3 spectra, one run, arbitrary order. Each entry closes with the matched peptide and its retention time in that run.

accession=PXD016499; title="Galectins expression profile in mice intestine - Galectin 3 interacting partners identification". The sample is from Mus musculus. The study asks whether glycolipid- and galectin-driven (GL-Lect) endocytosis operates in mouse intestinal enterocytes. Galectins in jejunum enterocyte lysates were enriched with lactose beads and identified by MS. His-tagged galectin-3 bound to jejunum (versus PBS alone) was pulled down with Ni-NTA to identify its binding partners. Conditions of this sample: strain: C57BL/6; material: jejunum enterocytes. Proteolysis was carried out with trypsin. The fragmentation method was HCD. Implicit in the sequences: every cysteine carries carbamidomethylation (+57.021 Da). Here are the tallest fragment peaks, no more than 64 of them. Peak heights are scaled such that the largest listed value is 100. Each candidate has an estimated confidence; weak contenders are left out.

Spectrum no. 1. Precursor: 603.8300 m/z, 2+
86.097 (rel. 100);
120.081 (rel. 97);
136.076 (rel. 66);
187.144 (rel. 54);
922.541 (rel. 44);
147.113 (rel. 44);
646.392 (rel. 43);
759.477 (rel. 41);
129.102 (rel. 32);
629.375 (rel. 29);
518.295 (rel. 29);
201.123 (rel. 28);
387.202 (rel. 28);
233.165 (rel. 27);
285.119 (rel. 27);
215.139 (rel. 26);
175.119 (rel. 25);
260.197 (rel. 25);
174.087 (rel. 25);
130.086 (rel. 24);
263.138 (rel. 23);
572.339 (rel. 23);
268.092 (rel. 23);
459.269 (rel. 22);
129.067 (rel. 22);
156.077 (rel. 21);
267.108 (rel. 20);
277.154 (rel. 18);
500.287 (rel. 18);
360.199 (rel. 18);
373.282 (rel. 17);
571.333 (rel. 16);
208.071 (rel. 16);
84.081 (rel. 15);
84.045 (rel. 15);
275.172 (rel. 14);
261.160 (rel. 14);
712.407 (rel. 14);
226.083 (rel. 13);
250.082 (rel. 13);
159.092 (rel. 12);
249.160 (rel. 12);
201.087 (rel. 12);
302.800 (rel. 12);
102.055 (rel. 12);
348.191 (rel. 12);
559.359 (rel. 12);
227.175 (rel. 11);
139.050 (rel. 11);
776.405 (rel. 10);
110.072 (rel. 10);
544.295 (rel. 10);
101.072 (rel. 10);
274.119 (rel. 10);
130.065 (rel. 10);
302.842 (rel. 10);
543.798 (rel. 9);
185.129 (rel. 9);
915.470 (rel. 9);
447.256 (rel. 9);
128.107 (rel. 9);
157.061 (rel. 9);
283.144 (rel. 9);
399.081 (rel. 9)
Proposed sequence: (ac)-NQYLSWLIK (0.85)
Peaks accounted for: {"imm. L/I": 86.097, "imm. Y": 136.076, "y7": 922.541, "y1": 147.113, "y5": 646.392, "y6": 759.477, "y1-H2O": 129.102, "internal LSW": 387.202, "b2": 285.119, "y2": 260.197, "y1-NH3": 130.086, "b2-NH3": 268.092, "a1": 129.067, "b2-H2O": 267.108, "internal LSWL": 500.287, "y3": 373.282, "imm. K-NH3": 84.081, "imm. Q-NH3": 84.045, "imm. W": 159.092, "y4": 559.359, "imm. Q": 101.072, "b1": 157.061}
RT (min): 97.3

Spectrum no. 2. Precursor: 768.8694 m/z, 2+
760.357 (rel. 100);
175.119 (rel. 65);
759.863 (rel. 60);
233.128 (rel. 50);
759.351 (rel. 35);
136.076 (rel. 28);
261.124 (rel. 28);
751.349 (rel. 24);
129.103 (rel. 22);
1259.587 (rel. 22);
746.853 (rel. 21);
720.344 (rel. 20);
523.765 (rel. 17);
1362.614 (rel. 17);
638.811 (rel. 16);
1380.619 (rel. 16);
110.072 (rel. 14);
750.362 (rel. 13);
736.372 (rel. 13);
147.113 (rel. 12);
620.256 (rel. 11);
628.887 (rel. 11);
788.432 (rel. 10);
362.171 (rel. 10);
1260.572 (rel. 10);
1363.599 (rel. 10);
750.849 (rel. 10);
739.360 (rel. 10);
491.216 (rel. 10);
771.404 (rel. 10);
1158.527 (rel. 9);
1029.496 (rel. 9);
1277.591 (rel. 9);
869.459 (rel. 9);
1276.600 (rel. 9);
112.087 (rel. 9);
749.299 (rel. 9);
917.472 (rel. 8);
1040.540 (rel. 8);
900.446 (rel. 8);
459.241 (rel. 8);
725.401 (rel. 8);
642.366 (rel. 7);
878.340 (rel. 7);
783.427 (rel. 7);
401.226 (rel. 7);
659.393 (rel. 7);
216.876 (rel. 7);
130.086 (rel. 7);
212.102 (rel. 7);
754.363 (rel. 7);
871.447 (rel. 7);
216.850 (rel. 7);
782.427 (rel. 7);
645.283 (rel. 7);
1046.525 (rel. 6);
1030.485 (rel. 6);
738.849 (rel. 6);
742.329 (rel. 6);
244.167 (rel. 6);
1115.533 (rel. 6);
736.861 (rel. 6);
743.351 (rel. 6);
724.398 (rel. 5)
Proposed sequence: PYTEEEEQLSRR (0.99)
Peaks accounted for: {"prec-NH3^2": 760.357, "y1": 175.119, "prec-H2O^2": 759.863, "a2": 233.128, "imm. Y": 136.076, "b2": 261.124, "y10-NH3": 1259.587, "y11^2": 720.344, "y8^2": 523.765, "b11": 1362.614, "y10^2": 638.811, "b5": 620.256, "y6": 788.432, "b3": 362.171, "b4": 491.216, "y6-NH3": 771.404, "y9-NH3": 1158.527, "y8-NH3": 1029.496, "y10": 1276.600, "imm. R-NH3": 112.087, "b6": 749.299, "y7": 917.472, "y7-NH3": 900.446, "y7^2": 459.241, "y5-NH3": 642.366, "b7": 878.340, "y3-NH3": 401.226, "y5": 659.393, "y8": 1046.525}
RT (min): 42.2

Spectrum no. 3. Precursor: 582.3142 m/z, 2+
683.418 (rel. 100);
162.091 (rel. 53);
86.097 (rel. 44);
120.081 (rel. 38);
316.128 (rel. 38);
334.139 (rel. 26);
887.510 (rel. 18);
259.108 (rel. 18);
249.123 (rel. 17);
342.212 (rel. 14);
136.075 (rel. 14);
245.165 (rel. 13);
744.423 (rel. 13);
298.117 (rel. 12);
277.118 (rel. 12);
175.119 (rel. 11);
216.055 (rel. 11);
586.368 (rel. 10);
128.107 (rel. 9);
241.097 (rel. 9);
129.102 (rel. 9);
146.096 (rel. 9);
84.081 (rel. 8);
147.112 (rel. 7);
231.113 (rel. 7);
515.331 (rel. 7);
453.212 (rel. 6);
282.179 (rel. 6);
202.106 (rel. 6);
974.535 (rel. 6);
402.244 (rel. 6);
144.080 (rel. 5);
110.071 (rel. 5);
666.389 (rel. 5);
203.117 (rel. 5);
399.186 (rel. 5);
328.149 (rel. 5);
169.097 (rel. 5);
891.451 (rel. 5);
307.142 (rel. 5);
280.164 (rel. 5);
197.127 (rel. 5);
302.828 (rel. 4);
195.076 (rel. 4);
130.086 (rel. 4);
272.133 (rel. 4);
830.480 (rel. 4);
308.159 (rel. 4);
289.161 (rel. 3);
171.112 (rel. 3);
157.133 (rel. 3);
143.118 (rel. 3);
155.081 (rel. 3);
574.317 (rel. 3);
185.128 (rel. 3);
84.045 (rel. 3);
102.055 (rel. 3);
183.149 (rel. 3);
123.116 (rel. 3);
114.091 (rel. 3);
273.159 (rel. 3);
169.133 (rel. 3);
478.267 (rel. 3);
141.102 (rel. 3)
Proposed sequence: (ac)-FSGFPALINR (0.85)
Peaks accounted for: {"y6": 683.418, "a1": 162.091, "imm. L/I": 86.097, "imm. F": 120.081, "b3-H2O": 316.128, "b3": 334.139, "y8": 887.510, "b2-H2O": 259.108, "a2": 249.123, "y6^2": 342.212, "b2": 277.118, "y1": 175.119, "y5": 586.368, "y4": 515.331, "internal PAL": 282.179, "y9": 974.535, "y3": 402.244, "y6-NH3": 666.389, "internal PA": 169.097, "y2-NH3": 272.133, "y7": 830.480, "y2": 289.161, "internal AL-CO": 157.133, "internal AL": 185.128, "internal PA-CO": 141.102}
RT (min): 93.7